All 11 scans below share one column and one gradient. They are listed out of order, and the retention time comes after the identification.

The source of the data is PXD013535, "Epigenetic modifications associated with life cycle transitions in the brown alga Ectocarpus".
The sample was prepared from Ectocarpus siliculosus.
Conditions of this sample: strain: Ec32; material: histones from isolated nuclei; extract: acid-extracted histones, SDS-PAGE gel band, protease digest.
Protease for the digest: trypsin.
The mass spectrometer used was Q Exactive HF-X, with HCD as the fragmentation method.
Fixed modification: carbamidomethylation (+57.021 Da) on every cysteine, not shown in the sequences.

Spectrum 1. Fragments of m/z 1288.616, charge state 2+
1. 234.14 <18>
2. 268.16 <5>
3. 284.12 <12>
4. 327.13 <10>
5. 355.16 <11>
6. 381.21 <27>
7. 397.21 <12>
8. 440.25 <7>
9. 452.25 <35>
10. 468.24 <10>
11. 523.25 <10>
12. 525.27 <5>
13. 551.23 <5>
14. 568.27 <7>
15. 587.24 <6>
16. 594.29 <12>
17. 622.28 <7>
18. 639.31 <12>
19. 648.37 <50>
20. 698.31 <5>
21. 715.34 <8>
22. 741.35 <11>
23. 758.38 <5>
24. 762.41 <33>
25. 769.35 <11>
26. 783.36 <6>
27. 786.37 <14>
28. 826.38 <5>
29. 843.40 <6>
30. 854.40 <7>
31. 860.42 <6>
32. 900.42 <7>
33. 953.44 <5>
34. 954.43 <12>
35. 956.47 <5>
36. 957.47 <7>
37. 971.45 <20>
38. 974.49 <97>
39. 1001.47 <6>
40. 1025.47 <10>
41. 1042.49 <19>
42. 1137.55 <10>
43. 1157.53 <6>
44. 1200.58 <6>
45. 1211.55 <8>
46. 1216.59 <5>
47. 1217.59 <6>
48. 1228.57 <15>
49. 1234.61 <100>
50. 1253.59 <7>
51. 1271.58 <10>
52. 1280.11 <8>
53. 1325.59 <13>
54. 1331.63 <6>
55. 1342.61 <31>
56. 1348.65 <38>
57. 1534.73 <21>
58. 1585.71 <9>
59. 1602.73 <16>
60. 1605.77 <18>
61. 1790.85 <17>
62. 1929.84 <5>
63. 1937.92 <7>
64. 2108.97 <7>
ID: APGELGNFGQAWNPYPDNPVAFSK [firm]
Ion assignments:
234.14 → y2
268.16 → internal PVA
284.12 → internal PGE
327.13 → internal PDN
355.16 → b4
381.21 → y3
397.21 → internal PGEL
440.25 → a5
452.25 → y4
468.24 → b5
523.25 → internal PDNPV
525.27 → b6
568.27 → internal PGELGN
587.24 → internal PYPDN
594.29 → internal PDNPVA
622.28 → b7-NH3
639.31 → b7
648.37 → y6
758.38 → a8
762.41 → y7
769.35 → b8-NH3
786.37 → b8
826.38 → b9-NH3
843.40 → b9
953.44 → b10-H2O
954.43 → b10-NH3
957.47 → y9-NH3
971.45 → b10
974.49 → y9
1025.47 → b11-NH3
1042.49 → b11
1137.55 → y10
1200.58 → a12
1211.55 → b12-NH3
1216.59 → y11-H2O
1217.59 → y11-NH3
1228.57 → b12
1234.61 → y11
1280.11 → precursor-NH3 2+
1325.59 → b13-NH3
1331.63 → y12-NH3
1342.61 → b13
1348.65 → y12
1534.73 → y13
1585.71 → b15-NH3
1602.73 → b15
1605.77 → y14
1790.85 → y16
1937.92 → y17
2108.97 → y19
RT (min): 84.5

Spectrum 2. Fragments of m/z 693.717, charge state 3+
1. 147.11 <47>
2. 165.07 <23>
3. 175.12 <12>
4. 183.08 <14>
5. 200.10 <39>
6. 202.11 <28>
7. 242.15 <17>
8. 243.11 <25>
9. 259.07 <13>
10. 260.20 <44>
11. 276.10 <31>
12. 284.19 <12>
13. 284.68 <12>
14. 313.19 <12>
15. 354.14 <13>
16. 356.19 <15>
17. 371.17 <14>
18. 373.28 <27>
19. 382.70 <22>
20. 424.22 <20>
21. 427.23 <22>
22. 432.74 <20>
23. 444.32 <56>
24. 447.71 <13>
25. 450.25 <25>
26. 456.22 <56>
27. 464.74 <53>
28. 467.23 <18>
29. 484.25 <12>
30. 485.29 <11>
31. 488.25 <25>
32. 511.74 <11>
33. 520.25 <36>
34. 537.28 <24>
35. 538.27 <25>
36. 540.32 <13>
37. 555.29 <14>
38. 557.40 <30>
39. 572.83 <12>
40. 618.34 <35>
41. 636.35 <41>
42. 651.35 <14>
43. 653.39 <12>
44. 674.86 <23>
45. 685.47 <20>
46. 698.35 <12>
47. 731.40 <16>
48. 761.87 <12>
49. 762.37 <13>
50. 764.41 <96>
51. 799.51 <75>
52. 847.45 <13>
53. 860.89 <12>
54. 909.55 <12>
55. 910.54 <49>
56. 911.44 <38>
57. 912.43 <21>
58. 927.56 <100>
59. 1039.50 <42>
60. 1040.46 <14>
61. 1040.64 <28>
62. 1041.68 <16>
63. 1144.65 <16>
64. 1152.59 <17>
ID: AQLHSVQM(+15.99)QLQNQIALIK [firm]
Ion assignments:
147.11 → y1
183.08 → b2-NH3
200.10 → b2
242.15 → internal QL
243.11 → internal QN
260.20 → y2
276.10 → internal QM(+15.99)
313.19 → b3
356.19 → internal LQN
371.17 → internal QNQ
373.28 → y3
382.70 → b7 2+
427.23 → internal NQIA
444.32 → y4
447.71 → b8-NH3 2+
450.25 → b4
456.22 → b8 2+
484.25 → internal QLQN
511.74 → b9-NH3 2+
520.25 → b9 2+
537.28 → b5
557.40 → y5
618.34 → b6-H2O
636.35 → b6
685.47 → y6
761.87 → b13 2+
762.37 → b13 2+ M+1
764.41 → b7
799.51 → y7
847.45 → b8-CH4SO
910.54 → y8-NH3
911.44 → b8
927.56 → y8
1039.50 → b9
1040.64 → y9
1152.59 → b10
RT (min): 61.2

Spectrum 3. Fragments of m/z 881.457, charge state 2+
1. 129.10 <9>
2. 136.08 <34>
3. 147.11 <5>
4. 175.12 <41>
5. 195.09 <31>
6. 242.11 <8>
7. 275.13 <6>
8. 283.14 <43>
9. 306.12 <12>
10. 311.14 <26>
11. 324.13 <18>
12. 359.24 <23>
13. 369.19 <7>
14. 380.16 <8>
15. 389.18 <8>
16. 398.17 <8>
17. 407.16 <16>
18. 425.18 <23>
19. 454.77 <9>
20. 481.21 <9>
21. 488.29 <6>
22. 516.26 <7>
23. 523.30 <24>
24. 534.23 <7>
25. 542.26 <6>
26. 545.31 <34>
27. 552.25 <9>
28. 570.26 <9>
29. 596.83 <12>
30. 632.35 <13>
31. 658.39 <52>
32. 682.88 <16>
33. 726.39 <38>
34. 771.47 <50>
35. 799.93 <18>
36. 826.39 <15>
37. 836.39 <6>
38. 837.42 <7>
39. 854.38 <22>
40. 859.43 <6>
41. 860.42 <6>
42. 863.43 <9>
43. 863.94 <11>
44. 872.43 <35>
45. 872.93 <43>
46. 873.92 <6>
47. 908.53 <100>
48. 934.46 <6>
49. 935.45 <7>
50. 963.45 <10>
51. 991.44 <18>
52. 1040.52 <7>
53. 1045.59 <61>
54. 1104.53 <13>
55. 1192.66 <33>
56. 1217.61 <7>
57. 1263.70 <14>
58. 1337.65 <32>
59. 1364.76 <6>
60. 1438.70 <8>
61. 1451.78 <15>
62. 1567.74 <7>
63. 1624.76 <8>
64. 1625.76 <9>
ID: YFSTAFHHILGEAIR [firm]
Ion assignments:
136.08 → imm Y
175.12 → y1
275.13 → internal HH
283.14 → a2
311.14 → b2
359.24 → y3
380.16 → b3-H2O
398.17 → b3
454.77 → y8 2+
481.21 → b4-H2O
488.29 → y4
523.30 → y9 2+
542.26 → a5
545.31 → y5
552.25 → b5-H2O
570.26 → b5
596.83 → y10 2+
632.35 → y11 2+
658.39 → y6
682.88 → y12 2+
726.39 → y13 2+
771.47 → y7
799.93 → y14 2+
826.39 → a7
854.38 → b7
908.53 → y8
963.45 → a8
991.44 → b8
1045.59 → y9
1104.53 → b9
1192.66 → y10
1217.61 → b10
1263.70 → y11
1364.76 → y12
1451.78 → y13
RT (min): 59.6

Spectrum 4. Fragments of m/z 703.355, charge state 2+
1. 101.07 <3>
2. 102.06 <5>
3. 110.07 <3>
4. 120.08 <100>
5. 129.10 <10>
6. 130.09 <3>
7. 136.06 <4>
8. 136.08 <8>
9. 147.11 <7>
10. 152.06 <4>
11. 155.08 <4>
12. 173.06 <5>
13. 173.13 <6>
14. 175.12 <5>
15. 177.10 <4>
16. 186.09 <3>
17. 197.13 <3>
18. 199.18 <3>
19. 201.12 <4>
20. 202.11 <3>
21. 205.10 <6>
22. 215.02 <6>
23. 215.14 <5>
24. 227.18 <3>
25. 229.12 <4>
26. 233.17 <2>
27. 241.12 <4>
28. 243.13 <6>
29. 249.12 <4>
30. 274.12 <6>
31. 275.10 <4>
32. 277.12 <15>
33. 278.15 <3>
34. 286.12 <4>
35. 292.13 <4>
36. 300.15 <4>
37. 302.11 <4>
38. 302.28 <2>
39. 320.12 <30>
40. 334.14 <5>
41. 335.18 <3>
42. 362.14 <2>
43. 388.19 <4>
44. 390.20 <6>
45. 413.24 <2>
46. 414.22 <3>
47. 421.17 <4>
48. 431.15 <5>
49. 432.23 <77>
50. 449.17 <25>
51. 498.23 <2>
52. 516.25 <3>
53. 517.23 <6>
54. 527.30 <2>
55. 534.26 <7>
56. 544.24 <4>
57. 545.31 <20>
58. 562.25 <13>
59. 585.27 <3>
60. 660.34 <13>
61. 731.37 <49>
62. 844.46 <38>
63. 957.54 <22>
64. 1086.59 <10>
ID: DGFELIADLPGMK [firm]
Ion assignments:
102.06 → imm E
120.08 → imm F
129.10 → y1-H2O
130.09 → y1-NH3
147.11 → y1
155.08 → internal PG
173.06 → b2
177.10 → internal GF-CO
199.18 → internal LI-CO
201.12 → internal DL-CO
205.10 → internal GF
215.14 → internal EL-CO
227.18 → internal LI
229.12 → internal DL
243.13 → internal EL
249.12 → internal FE-CO
277.12 → internal FE
278.15 → y2
286.12 → internal PGM
292.13 → a3
300.15 → internal IAD
302.11 → b3-H2O
320.12 → b3
334.14 → internal GFE
335.18 → y3
390.20 → internal FEL
413.24 → internal LIAD
414.22 → y8-NH3 2+
421.17 → a4
431.15 → b4-H2O
432.23 → y4
449.17 → b4
534.26 → a5
544.24 → b5-H2O
545.31 → y5
562.25 → b5
660.34 → y6
731.37 → y7
844.46 → y8
957.54 → y9
1086.59 → y10
RT (min): 93.8

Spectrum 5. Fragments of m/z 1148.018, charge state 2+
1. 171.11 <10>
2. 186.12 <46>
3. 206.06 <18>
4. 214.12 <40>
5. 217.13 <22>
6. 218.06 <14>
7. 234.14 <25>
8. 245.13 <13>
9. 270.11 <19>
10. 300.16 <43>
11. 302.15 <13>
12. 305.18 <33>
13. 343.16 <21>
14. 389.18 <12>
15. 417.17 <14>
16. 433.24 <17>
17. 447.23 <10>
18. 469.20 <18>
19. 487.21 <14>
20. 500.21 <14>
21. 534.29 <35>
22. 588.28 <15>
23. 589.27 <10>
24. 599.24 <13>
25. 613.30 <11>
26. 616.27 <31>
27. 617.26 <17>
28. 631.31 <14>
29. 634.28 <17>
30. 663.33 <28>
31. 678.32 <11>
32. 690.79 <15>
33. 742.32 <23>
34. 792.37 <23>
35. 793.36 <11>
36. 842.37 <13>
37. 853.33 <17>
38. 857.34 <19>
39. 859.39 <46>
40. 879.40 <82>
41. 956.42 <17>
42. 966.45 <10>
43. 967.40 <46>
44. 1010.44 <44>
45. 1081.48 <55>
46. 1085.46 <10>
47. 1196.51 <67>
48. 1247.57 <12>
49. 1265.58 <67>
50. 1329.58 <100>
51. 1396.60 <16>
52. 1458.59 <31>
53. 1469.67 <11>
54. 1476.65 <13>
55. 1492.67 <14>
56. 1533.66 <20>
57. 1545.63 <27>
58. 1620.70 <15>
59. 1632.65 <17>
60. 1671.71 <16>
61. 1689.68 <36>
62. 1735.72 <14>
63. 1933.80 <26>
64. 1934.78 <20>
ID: IGELFDSGFPFEVDAGEM(+15.99)YR [firm]
Ion assignments:
171.11 → b2
300.16 → b3
678.32 → y6-CH4SO
742.32 → y6
857.34 → y7
956.42 → y8
966.45 → b9
1085.46 → y9
1265.58 → y11-CH4SO
1329.58 → y11
1469.67 → y13-CH4SO
1476.65 → y12
1533.66 → y13
1620.70 → y14
1735.72 → y15
RT (min): 96.4

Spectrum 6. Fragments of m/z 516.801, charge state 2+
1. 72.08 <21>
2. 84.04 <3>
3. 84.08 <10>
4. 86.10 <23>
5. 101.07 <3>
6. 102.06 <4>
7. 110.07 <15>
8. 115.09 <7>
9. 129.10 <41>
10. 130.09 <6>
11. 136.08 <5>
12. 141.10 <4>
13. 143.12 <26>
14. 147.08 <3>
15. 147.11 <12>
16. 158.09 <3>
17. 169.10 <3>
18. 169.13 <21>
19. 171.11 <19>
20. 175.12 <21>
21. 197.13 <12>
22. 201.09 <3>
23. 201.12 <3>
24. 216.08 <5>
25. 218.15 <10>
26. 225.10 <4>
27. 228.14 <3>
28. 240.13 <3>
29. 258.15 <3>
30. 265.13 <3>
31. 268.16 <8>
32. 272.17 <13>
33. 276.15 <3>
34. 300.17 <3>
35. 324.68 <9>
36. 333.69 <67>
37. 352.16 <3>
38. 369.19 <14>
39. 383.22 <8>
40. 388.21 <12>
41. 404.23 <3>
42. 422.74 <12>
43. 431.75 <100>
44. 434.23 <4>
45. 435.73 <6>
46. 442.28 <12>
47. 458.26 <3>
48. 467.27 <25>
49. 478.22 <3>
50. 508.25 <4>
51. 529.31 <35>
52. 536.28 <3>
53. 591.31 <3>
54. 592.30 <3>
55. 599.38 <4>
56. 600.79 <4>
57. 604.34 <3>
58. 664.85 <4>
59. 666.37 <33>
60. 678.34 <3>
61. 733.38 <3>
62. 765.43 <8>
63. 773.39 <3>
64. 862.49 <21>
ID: VAPVHSGPLR [firm]
Ion assignments:
72.08 → imm V
86.10 → imm L/I
110.07 → imm H
141.10 → internal AP-CO
143.12 → a2
158.09 → y1-NH3
169.10 → internal AP
169.13 → internal PV-CO
171.11 → b2
175.12 → y1
197.13 → internal PV
225.10 → internal HS
268.16 → b3
333.69 → y6 2+
383.22 → y7 2+
422.74 → y8-H2O 2+
431.75 → y8 2+
442.28 → y4
458.26 → y9-H2O 2+
467.27 → y9 2+
529.31 → y5
666.37 → y6
765.43 → y7
862.49 → y8
RT (min): 25.0

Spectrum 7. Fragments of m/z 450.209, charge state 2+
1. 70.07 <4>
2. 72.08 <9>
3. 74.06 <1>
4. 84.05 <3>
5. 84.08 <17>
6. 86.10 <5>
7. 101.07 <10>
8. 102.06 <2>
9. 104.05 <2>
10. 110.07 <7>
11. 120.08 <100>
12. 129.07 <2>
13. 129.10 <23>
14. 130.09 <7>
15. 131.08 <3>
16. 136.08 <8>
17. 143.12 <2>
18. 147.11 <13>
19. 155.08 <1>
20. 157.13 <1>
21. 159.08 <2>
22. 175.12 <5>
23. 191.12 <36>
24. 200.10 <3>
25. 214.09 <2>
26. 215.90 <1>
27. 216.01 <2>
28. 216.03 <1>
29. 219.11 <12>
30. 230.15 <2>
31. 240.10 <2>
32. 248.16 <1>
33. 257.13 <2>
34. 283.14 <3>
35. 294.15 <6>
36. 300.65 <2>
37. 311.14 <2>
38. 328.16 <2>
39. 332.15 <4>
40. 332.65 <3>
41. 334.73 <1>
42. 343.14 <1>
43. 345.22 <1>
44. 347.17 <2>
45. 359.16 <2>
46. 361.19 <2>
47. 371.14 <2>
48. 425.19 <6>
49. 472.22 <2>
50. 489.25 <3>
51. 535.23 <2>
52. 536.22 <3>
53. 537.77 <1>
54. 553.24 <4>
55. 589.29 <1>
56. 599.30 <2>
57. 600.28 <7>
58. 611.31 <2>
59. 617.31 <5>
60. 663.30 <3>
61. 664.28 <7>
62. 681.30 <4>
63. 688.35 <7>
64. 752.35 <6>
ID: FAQQMM(+15.99)K [good]
Ion assignments:
84.05 → imm Q-NH3
84.08 → imm K-NH3
101.07 → imm Q
104.05 → imm M
120.08 → imm F
129.10 → y1-H2O
130.09 → y1-NH3
147.11 → y1
191.12 → a2
200.10 → internal AQ
219.11 → b2
230.15 → y2-CH4SO
257.13 → internal QQ
294.15 → y2
328.16 → internal AQQ
332.65 → y5-NH3 2+
347.17 → b3
361.19 → y3-CH4SO
425.19 → y3
489.25 → y4-CH4SO
536.22 → y4-NH3
553.24 → y4
617.31 → y5-CH4SO
664.28 → y5-NH3
681.30 → y5
688.35 → y6-CH4SO
752.35 → y6
RT (min): 23.4

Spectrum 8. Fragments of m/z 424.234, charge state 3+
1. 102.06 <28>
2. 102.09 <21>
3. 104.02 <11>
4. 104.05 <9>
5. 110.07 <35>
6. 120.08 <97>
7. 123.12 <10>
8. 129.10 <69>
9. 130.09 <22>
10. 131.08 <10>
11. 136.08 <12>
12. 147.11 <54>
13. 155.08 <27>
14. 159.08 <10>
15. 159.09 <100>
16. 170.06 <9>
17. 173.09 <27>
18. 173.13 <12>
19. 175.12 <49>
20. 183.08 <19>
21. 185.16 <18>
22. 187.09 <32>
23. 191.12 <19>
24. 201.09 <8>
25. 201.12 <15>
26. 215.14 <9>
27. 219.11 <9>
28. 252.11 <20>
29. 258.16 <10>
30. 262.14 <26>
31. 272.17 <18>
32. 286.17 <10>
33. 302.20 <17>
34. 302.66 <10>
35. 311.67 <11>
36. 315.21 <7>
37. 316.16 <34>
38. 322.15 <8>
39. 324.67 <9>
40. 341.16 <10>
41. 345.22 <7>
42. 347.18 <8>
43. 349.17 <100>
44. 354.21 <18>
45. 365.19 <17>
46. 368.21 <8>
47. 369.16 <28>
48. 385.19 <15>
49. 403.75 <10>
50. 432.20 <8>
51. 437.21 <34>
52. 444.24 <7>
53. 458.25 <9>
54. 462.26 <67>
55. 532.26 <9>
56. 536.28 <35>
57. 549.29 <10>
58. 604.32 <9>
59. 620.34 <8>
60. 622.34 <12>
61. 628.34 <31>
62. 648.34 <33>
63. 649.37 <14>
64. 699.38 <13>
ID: HNIKEIVFDR [firm]
Ion assignments:
102.06 → imm E
110.07 → imm H
120.08 → imm F
175.12 → y1
219.11 → y3 2+
252.11 → b2
302.66 → b5-H2O 2+
311.67 → b5 2+
347.18 → b3-H2O
365.19 → b3
368.21 → b6 2+
437.21 → y3
536.28 → y4
604.32 → b5-H2O
649.37 → y5
RT (min): 38.4

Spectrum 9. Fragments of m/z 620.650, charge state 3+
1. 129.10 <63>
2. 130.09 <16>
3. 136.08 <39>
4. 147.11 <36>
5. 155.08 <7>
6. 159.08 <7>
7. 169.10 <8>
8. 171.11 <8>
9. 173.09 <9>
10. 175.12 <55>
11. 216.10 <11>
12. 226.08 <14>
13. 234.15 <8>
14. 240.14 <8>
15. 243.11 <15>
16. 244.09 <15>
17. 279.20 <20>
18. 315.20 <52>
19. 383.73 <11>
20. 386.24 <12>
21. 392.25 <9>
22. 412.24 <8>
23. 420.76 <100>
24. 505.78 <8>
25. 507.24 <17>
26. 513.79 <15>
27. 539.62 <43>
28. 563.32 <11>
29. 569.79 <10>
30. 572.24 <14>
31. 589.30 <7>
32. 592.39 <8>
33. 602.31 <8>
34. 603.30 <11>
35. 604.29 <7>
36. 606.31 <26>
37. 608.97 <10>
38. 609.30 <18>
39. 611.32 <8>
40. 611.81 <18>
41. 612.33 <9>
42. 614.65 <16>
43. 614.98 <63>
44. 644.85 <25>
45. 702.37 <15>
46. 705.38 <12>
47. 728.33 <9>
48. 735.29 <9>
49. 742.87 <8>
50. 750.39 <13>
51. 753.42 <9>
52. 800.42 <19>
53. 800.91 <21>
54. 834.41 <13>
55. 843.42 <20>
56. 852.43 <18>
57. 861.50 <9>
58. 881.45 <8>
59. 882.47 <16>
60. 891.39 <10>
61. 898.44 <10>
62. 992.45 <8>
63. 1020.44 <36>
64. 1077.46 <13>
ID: NEGRDYVGEGPEILRR [firm]
Ion assignments:
136.08 → imm Y
155.08 → internal GP
175.12 → y1
216.10 → a2
226.08 → b2-H2O
244.09 → b2
279.20 → y4 2+
383.73 → y6-NH3 2+
392.25 → y6 2+
412.24 → y7-NH3 2+
420.76 → y7 2+
513.79 → y9 2+
539.62 → y14 3+
563.32 → y10 2+
572.24 → b5
614.65 → precursor-H2O 3+
614.98 → precursor-NH3 3+
644.85 → y11 2+
702.37 → y12 2+
800.42 → y14-NH3 2+
834.41 → b15-H2O 2+
843.42 → b15 2+
891.39 → b8
1020.44 → b9
1077.46 → b10
RT (min): 40.9

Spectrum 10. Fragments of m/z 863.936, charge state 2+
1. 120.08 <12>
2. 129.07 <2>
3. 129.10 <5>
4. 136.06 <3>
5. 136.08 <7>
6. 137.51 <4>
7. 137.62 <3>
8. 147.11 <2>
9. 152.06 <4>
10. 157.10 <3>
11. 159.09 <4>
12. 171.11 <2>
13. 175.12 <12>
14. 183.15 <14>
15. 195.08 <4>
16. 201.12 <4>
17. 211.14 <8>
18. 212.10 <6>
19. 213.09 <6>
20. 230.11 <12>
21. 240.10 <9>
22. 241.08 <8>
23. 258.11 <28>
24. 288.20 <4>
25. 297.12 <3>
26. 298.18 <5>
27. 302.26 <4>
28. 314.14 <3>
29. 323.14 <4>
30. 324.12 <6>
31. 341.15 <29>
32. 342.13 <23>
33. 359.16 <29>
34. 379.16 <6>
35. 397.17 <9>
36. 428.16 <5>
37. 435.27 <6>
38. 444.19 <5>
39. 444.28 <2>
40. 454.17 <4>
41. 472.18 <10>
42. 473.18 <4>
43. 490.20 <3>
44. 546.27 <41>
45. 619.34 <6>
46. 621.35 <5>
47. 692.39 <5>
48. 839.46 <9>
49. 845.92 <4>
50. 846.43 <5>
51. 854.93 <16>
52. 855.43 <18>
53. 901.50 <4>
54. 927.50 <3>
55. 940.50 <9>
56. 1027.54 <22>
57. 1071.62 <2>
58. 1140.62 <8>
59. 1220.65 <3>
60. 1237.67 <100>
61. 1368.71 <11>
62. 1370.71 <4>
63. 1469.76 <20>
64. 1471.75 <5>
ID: QETMPLSTFAWFLR [firm]
Ion assignments:
120.08 → imm F
159.09 → imm W
175.12 → y1
183.15 → internal PL-CO
201.12 → internal LS
211.14 → internal PL
230.11 → a2
240.10 → b2-H2O
241.08 → b2-NH3
258.11 → b2
288.20 → y2
298.18 → internal PLS
341.15 → b3-H2O
342.13 → b3-NH3
359.16 → b3
435.27 → y3
472.18 → b4-H2O
473.18 → b4-NH3
490.20 → b4
619.34 → y10 2+
621.35 → y4
692.39 → y5
839.46 → y6
854.93 → precursor-H2O 2+
855.43 → precursor-NH3 2+
940.50 → y7
1027.54 → y8
1140.62 → y9
1220.65 → y10-NH3
1237.67 → y10
1368.71 → y11
1469.76 → y12
RT (min): 101.5

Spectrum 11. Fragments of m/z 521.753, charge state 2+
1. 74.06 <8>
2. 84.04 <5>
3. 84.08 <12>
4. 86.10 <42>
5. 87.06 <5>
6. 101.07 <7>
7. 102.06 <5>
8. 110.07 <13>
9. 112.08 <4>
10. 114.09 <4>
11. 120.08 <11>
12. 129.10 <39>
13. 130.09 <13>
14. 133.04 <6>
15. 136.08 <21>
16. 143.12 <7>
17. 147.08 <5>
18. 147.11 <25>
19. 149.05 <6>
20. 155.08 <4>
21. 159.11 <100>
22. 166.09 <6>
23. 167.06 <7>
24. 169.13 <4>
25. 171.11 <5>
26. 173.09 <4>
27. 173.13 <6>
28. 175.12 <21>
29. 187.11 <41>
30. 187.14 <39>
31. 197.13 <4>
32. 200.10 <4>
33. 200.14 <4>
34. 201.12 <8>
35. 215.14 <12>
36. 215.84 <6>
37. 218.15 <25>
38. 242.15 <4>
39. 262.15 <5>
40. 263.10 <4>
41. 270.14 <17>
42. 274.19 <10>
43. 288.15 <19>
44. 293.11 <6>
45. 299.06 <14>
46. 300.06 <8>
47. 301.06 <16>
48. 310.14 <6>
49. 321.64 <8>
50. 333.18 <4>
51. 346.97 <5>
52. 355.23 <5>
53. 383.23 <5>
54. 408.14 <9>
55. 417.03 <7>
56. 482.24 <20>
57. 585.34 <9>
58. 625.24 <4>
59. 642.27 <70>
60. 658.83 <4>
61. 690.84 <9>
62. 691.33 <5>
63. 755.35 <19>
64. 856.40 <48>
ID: SVTICGYSR [firm]
Ion assignments:
74.06 → imm T
86.10 → imm L/I
133.04 → imm C(cam)
136.08 → imm Y
159.11 → a2
173.13 → internal VT-CO
175.12 → y1
187.11 → b2
187.14 → internal TI-CO
197.13 → internal TI-H2O
201.12 → internal VT
215.14 → internal TI
262.15 → y2
270.14 → b3-H2O
288.15 → b3
321.64 → y5 2+
383.23 → b4-H2O
482.24 → y4
625.24 → y5-NH3
642.27 → y5
755.35 → y6
856.40 → y7
RT (min): 37.7